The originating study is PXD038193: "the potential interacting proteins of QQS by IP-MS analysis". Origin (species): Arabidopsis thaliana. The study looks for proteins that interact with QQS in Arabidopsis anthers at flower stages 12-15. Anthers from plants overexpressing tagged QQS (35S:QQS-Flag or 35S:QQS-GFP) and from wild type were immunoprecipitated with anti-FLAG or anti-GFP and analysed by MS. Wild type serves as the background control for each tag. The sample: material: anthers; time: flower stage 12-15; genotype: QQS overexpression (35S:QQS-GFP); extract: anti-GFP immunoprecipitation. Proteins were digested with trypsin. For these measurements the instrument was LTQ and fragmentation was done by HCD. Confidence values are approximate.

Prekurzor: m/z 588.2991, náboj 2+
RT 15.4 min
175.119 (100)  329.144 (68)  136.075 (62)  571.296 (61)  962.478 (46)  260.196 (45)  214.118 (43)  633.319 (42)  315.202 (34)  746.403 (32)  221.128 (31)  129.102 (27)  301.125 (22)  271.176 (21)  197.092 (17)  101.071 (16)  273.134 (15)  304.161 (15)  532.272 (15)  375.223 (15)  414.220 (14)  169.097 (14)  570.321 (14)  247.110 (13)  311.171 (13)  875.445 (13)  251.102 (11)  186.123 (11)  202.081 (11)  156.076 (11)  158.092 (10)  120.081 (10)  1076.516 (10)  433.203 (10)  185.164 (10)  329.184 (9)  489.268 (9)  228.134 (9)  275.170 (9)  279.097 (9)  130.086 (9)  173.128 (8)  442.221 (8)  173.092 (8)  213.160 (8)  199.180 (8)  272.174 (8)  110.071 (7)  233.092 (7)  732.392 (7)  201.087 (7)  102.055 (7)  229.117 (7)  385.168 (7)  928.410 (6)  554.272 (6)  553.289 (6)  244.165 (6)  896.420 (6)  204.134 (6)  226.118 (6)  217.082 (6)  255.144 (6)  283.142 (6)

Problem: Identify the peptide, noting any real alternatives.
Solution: {"VNSELTVEER": "confident, 99%"}

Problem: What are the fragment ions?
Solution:
175.119: y1
962.478: y8
214.118: b2
633.319: y5
746.403: y6
197.092: b2-NH3
304.161: y2
532.272: y4
875.445: y7
186.123: a2
158.092: y1-NH3
1076.516: y9
433.203: y3
102.055: imm. E
283.142: b3-H2O

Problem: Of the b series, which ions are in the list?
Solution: b2.

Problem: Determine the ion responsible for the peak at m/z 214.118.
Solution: The peak at m/z 214.118 is b2: the first 2 residues (VN), charge 1+.